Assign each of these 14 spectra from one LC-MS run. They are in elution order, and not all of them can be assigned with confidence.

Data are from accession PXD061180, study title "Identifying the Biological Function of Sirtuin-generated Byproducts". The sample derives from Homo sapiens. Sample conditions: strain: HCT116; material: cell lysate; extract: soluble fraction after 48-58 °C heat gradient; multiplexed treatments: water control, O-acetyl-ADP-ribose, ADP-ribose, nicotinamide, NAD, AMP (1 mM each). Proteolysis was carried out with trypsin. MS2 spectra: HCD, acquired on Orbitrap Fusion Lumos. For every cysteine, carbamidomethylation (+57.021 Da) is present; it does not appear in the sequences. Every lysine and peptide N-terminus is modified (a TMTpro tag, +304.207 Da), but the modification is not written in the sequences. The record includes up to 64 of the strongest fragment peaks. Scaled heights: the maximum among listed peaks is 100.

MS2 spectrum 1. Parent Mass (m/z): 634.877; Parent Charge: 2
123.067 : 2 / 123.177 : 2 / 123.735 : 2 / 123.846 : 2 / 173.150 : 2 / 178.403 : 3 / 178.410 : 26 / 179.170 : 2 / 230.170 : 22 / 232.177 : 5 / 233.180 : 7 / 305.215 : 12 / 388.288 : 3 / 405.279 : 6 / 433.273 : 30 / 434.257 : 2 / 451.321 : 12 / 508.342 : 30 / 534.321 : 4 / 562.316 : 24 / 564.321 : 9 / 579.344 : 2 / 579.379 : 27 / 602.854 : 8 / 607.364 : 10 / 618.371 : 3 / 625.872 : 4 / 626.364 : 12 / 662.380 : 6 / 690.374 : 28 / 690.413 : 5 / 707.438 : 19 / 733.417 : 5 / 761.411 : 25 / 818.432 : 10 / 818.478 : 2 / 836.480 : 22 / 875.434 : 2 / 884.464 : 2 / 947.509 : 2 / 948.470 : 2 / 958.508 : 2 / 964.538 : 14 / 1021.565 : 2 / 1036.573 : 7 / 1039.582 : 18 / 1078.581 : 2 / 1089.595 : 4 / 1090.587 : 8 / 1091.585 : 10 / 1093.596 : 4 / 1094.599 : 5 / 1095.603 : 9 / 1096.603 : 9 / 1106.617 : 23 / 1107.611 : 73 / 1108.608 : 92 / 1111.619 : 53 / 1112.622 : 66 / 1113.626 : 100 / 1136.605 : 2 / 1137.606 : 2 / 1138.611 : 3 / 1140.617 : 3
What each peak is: no assignments
Rank 1: no peptide assigned
Precursor neutral mass: 1267.739 Da

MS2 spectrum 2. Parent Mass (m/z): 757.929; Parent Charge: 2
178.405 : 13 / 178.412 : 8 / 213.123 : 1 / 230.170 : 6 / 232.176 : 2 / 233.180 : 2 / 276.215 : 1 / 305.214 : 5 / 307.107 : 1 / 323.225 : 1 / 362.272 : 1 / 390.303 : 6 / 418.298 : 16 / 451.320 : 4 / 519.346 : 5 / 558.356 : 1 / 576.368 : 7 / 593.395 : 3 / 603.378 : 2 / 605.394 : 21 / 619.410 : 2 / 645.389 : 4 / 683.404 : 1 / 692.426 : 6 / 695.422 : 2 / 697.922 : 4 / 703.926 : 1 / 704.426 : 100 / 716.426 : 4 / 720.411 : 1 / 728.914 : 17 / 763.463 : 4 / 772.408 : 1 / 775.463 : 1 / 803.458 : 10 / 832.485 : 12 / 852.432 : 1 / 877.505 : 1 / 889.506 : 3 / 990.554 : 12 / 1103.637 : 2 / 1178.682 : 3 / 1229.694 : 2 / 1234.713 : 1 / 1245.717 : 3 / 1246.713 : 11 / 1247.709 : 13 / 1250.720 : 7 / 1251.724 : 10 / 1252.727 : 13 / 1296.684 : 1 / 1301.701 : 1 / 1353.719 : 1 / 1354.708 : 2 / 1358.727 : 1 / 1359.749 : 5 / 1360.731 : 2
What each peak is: no assignments
Rank 1: not identified
Precursor neutral mass: 1513.843 Da

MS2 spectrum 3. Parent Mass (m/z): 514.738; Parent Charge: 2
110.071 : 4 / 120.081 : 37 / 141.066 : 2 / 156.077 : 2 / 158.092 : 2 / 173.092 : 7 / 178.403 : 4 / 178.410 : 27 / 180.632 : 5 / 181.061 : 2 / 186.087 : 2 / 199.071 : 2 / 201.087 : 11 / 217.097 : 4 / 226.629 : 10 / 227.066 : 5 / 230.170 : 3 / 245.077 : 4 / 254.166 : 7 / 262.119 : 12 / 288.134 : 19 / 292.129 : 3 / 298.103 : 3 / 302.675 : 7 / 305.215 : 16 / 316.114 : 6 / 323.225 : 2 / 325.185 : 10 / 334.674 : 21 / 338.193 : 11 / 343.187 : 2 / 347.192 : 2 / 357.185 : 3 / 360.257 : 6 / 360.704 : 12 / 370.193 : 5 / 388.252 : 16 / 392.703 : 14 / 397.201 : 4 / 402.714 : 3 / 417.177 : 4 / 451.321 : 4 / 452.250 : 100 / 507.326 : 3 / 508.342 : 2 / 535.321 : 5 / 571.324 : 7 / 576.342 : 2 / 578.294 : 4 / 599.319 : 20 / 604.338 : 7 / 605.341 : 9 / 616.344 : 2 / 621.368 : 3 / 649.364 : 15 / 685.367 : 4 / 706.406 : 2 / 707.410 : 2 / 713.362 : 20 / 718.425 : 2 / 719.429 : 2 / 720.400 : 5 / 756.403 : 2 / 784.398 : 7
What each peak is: no assignments
Rank 1: not identified
Precursor neutral mass: 1027.461 Da

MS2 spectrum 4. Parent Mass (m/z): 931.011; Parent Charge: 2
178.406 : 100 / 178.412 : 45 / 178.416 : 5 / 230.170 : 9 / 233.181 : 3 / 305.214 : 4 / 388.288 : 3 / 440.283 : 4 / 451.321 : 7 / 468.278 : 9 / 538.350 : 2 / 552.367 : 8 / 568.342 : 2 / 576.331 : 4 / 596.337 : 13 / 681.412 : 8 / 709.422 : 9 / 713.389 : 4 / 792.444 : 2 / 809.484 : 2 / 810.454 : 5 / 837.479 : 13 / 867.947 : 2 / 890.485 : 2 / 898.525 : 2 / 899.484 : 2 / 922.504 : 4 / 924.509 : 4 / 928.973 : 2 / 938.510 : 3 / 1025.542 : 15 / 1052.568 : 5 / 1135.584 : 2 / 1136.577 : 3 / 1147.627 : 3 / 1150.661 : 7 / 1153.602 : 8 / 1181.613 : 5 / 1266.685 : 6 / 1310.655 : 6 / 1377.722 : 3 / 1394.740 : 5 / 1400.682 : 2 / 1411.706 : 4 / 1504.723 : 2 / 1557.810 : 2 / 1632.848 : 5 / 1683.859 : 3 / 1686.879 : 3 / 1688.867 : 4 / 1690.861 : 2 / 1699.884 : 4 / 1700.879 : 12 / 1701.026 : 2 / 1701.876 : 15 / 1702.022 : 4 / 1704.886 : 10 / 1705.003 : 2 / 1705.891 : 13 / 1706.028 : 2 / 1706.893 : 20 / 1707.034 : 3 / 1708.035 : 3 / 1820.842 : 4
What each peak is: no assignments
Rank 1: unassigned
Precursor neutral mass: 1860.007 Da

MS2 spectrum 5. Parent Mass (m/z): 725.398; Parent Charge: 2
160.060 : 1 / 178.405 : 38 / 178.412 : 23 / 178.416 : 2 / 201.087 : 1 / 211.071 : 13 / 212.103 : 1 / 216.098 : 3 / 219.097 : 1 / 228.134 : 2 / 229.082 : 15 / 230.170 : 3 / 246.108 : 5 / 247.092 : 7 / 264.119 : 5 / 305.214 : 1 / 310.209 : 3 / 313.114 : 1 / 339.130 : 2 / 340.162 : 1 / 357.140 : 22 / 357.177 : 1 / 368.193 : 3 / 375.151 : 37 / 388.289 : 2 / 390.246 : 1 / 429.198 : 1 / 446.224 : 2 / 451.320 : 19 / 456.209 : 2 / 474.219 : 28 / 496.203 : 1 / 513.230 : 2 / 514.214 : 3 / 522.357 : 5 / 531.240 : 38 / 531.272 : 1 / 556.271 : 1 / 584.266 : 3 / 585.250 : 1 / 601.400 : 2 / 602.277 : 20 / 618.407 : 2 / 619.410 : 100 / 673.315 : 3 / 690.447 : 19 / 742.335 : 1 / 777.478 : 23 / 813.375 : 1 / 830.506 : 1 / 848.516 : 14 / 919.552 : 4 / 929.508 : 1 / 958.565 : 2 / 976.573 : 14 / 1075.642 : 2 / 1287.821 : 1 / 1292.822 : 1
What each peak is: no assignments
Rank 1: no peptide assigned
Precursor neutral mass: 1448.781 Da

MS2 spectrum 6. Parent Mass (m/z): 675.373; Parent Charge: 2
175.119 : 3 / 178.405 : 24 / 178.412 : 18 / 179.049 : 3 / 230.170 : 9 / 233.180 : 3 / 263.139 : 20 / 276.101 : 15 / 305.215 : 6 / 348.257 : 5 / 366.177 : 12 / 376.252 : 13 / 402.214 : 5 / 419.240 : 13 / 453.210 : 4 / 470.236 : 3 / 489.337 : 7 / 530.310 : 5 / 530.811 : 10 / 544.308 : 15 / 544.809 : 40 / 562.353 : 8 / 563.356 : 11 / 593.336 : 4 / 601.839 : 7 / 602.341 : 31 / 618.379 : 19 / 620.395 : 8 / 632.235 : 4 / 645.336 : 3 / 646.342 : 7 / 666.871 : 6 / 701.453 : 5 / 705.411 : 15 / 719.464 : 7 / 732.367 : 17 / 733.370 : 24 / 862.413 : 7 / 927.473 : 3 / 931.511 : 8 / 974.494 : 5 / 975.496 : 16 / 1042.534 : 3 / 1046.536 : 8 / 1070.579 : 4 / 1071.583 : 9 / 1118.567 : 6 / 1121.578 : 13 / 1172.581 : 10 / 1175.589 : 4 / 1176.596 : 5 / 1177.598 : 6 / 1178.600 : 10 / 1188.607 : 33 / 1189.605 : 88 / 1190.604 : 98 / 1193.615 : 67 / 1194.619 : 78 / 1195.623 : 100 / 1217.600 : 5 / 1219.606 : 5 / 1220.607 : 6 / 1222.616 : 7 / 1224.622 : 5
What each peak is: no assignments
Rank 1: unidentified
Precursor neutral mass: 1348.731 Da

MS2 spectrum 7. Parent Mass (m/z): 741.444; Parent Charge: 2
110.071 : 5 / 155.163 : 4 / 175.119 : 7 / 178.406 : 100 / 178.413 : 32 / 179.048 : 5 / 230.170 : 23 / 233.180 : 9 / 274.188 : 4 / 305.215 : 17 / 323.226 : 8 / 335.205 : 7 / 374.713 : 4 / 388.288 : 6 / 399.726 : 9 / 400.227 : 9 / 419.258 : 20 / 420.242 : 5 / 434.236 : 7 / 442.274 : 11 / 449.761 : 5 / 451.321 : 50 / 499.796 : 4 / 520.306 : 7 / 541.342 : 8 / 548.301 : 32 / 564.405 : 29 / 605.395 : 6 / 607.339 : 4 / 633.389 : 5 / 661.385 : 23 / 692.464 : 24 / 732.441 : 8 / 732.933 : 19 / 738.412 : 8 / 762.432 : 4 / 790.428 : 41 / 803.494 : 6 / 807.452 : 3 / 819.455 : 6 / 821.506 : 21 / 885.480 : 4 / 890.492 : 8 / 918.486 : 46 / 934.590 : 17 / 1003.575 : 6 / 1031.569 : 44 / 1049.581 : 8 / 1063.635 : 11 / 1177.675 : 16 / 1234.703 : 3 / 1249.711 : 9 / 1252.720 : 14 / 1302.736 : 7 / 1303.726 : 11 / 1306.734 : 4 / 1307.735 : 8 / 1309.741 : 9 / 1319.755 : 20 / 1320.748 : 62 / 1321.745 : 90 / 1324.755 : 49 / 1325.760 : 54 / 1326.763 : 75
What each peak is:
ion	m/z
y1	451.321
y2	564.405
y3	692.464
y4	821.506
y5	934.590
y6	1063.635
b1	419.258
b2	548.301
b3	661.385
b4	790.428
b5	918.486
b6	1031.569
y4-H2O	803.494
a2	520.306
a3	633.389
a4	762.432
a5	890.492
a6	1003.575
parent-H2O++	732.441
parent-NH3++	732.933
tag ion	305.215
Rank 1: NELEQLK
ID confidence: 0.65
Other contenders: NEIEQLK - 0.30
The I/L forms fit the peaks equally well.
Precursor neutral mass: 1480.873 Da

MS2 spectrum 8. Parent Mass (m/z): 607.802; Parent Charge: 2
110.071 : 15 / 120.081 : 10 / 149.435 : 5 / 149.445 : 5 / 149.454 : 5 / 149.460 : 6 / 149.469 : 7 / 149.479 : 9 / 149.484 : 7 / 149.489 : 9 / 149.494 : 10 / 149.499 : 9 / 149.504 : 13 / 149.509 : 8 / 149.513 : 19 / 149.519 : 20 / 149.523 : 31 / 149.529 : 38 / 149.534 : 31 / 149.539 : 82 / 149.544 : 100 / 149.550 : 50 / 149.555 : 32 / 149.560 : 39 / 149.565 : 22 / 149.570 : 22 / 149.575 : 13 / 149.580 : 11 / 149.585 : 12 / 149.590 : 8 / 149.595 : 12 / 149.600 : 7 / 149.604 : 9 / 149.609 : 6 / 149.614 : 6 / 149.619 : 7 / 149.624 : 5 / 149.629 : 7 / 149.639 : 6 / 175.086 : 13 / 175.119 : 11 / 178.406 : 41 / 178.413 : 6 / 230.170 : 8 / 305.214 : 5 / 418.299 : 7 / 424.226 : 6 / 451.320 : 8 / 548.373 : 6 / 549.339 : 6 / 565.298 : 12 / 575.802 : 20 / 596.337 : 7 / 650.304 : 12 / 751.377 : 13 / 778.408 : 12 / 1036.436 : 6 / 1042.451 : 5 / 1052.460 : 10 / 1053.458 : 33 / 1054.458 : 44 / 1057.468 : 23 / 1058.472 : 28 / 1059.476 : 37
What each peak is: no assignments
Rank 1: no reliable match
Precursor neutral mass: 1213.589 Da

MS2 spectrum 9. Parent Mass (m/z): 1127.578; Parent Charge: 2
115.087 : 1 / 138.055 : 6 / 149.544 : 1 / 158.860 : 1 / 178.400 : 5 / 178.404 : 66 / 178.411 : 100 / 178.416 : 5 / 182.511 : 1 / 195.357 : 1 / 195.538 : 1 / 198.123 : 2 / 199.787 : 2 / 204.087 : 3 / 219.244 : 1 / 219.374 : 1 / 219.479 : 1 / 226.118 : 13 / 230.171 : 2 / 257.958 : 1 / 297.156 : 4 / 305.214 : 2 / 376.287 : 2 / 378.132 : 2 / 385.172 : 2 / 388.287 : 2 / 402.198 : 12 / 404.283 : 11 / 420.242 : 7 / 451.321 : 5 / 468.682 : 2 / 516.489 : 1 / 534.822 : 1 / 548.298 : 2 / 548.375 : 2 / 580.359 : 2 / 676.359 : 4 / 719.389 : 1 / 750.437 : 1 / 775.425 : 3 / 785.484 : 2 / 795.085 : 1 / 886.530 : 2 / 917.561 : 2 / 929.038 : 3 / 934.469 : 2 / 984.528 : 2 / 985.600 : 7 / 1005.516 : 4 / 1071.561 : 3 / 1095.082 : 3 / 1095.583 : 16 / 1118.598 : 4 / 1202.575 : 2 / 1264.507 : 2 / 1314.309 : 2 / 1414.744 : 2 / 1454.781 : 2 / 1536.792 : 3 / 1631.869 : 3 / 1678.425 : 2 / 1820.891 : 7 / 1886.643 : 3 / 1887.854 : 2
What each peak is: no assignments
Rank 1: unidentified
Precursor neutral mass: 2253.141 Da

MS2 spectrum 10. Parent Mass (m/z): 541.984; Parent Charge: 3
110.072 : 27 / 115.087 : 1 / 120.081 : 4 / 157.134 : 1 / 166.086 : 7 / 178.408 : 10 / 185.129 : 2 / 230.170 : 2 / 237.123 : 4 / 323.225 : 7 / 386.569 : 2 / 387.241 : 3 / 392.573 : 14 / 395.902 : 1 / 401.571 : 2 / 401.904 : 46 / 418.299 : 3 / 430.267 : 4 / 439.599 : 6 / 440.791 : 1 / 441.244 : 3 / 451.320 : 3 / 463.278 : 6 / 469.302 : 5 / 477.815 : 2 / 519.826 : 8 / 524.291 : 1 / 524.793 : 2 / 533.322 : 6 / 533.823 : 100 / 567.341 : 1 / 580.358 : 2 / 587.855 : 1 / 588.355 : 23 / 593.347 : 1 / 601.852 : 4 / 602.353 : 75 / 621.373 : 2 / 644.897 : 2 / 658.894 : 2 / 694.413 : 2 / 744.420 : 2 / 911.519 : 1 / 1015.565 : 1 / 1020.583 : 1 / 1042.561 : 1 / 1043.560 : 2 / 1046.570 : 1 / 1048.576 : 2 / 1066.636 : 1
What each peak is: no assignments
Rank 1: unassigned
Precursor neutral mass: 1622.930 Da

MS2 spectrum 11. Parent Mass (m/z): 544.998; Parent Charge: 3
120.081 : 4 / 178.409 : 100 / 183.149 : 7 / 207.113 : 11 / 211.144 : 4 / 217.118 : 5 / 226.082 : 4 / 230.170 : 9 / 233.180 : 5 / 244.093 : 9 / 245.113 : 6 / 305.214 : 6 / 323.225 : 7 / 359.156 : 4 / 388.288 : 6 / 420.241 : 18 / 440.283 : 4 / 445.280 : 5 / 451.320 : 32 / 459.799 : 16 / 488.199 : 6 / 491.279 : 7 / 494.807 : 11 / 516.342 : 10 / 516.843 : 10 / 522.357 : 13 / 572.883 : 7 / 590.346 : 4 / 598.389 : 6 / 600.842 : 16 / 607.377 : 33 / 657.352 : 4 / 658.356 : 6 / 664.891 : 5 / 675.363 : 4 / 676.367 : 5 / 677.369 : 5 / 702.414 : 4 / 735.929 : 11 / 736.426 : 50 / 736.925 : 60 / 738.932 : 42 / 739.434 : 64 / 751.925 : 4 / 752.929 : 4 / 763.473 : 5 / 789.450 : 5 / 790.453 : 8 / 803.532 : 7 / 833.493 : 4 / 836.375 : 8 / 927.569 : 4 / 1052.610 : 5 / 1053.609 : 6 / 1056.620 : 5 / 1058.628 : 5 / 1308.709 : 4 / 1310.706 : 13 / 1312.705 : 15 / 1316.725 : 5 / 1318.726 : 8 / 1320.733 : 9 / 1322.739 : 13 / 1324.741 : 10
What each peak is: no assignments
Rank 1: unknown
Precursor neutral mass: 1631.972 Da

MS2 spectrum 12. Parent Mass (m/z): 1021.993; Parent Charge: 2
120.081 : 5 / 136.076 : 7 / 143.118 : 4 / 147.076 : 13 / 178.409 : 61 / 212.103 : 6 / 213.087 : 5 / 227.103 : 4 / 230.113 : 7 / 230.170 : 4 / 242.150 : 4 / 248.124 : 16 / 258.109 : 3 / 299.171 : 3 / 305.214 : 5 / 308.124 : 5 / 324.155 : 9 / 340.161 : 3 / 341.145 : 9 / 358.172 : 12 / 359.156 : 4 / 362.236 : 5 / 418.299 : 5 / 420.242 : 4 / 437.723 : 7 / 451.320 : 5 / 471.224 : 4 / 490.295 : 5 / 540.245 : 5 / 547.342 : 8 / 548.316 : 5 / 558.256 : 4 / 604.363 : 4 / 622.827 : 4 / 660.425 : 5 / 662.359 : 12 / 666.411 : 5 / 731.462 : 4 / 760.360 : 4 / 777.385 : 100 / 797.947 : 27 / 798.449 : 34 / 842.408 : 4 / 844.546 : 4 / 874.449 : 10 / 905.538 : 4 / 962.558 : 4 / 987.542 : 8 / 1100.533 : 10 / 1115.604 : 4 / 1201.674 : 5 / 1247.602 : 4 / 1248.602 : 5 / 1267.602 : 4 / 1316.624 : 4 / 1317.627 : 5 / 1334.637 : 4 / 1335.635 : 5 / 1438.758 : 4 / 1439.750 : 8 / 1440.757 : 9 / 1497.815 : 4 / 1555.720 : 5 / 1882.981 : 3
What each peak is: no assignments
Rank 1: none found
Precursor neutral mass: 2041.971 Da

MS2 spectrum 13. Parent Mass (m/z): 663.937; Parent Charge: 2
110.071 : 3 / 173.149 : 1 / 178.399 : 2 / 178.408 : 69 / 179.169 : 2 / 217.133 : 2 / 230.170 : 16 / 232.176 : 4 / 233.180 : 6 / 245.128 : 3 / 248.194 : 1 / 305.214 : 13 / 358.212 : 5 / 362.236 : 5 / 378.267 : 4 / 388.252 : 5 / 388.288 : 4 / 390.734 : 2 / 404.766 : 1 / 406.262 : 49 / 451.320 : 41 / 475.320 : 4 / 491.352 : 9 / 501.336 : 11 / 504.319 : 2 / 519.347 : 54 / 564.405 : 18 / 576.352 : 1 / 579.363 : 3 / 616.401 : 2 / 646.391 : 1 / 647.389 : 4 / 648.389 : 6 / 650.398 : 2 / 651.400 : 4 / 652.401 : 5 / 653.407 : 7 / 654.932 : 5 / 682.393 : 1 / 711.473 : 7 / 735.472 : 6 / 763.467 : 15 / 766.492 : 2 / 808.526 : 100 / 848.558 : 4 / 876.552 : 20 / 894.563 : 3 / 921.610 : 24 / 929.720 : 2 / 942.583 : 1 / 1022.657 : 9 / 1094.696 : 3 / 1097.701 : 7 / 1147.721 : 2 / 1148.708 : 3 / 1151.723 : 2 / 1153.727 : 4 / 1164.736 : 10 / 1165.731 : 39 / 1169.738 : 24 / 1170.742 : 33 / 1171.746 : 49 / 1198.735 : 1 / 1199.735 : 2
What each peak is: no assignments
Rank 1: not identified
Precursor neutral mass: 1325.859 Da

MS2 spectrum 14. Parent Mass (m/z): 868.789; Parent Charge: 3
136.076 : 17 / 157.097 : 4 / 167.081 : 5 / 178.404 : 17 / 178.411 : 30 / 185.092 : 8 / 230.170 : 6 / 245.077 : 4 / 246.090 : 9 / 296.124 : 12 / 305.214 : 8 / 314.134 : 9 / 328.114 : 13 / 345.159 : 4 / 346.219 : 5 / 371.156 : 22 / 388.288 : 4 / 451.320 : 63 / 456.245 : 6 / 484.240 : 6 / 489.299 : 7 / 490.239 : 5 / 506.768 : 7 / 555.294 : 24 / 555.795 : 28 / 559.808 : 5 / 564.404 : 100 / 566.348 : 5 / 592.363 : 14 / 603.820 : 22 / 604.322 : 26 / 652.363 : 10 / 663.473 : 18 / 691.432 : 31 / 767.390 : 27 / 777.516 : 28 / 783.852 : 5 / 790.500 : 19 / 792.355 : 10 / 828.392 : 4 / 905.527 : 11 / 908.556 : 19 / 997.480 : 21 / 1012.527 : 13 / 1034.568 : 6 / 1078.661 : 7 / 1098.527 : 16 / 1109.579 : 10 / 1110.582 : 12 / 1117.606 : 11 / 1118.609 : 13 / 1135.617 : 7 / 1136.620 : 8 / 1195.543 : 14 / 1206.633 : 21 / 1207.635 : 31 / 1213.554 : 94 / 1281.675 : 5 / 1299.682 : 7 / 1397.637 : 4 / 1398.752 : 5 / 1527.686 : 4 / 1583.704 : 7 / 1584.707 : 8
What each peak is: no assignments
Rank 1: unknown
Precursor neutral mass: 2603.345 Da